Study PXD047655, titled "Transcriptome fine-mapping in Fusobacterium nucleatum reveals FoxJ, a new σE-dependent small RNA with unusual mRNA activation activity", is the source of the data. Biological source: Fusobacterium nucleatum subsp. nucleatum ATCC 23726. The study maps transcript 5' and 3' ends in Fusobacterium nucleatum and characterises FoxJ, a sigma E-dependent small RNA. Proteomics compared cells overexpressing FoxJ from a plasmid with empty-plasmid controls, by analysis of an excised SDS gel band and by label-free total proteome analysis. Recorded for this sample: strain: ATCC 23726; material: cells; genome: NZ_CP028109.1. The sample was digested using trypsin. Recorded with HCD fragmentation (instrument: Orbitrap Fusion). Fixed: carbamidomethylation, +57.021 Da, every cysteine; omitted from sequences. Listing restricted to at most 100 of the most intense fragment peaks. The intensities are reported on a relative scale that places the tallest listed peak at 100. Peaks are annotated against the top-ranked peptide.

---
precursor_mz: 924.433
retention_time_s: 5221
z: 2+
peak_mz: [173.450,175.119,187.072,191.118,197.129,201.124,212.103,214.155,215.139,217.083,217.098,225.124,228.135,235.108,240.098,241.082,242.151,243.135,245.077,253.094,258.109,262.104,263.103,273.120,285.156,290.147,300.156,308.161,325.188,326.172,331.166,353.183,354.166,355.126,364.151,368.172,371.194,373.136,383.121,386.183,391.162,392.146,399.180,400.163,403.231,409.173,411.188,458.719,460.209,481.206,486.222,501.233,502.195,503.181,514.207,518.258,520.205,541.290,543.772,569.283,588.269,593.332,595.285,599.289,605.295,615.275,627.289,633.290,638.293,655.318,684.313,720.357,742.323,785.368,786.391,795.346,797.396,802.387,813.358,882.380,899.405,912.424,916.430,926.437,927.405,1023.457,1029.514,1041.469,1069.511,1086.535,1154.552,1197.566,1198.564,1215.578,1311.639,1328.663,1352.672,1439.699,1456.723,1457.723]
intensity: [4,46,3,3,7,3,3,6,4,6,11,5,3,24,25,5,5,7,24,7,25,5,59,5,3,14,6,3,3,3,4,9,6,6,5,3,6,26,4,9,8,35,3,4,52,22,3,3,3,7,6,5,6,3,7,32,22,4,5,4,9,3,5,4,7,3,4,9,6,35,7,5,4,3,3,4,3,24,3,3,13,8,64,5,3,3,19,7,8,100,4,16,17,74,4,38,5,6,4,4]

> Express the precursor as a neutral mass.
Neutral mass = 2 × (m/z − 1.00728) = 1846.851 Da.

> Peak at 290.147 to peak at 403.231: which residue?
Observed 113.084, residue mass 113.084, matched to leucine or isoleucine (L/I).

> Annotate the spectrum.
m/z 175.12: y(1)+ +R
m/z 290.15: y(2)+ +D
m/z 403.23: y(3)+ +I
m/z 518.26: y(4)+ +D
m/z 655.32: y(5)+ +H
m/z 802.39: y(6)+ +F
m/z 916.43: y(7)+ +N
m/z 458.72: y(7)++
m/z 1029.51: y(8)+ +I
m/z 1086.54: y(9)+ +G
m/z 543.77: y(9)++
m/z 1215.58: y(10)+ +E
m/z 1328.66: y(11)+ +L
m/z 1456.72: y(12)+ +Q
m/z 263.10: b(2)+ +FD
m/z 392.15: b(3)+ +E
m/z 520.21: b(4)+ +Q
m/z 633.29: b(5)+ +L
m/z 273.12: y(2)-NH3+
m/z 501.23: y(4)-NH3+
m/z 638.29: y(5)-NH3+
m/z 785.37: y(6)-NH3+
m/z 899.41: y(7)-NH3+
m/z 1069.51: y(9)-NH3+
m/z 1197.57: y(10)-H2O+
m/z 599.29: y(10)-H2O++
m/z 1311.64: y(11)-NH3+
m/z 1439.70: y(12)-NH3+
m/z 720.36: y(12)-NH3++
m/z 502.20: b(4)-H2O+
m/z 503.18: b(4)-NH3+
m/z 615.28: b(5)-H2O+
m/z 235.11: a(2)+
m/z 364.15: a(3)+
m/z 605.30: a(5)+
m/z 187.07: int(EG)
m/z 214.16: int(QL-CO)
m/z 215.14: int(LE-CO)
m/z 217.08: int(DE-CO)
m/z 225.12: int(LE-H2O)
m/z 228.14: int(IN)
m/z 240.10: int(EQ-H2O)
m/z 242.15: int(QL)
m/z 243.14: int(LE)
m/z 245.08: int(DE)
m/z 253.09: int(HD)
m/z 258.11: int(EQ)
m/z 285.16: int(GIN)
m/z 300.16: int(LEG)
m/z 353.18: int(EQL-H2O)
m/z 355.13: int(DEQ-H2O)
m/z 371.19: int(EQL)
m/z 373.14: int(DEQ)
m/z 399.18: int(NFH)
m/z 400.16: int(FHD)
m/z 481.21: int(HDID)
m/z 486.22: int(DEQL)
m/z 514.21: int(NFHD)
m/z 1198.56: y(10)-H2O+ isotope
m/z 1457.72: y(12)+ isotope

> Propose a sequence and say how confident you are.
1) FDEQLEGINFHDIDR: 99%

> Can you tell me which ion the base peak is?
At m/z 1086.535: y(9)+, corresponding to the last 9 residues (GINFHDIDR), charge 1+.

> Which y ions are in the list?
y1, y2, y3, y4, y5, y6, y7, y8, y9, y10, y11 and y12.

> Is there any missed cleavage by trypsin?
Count: 0.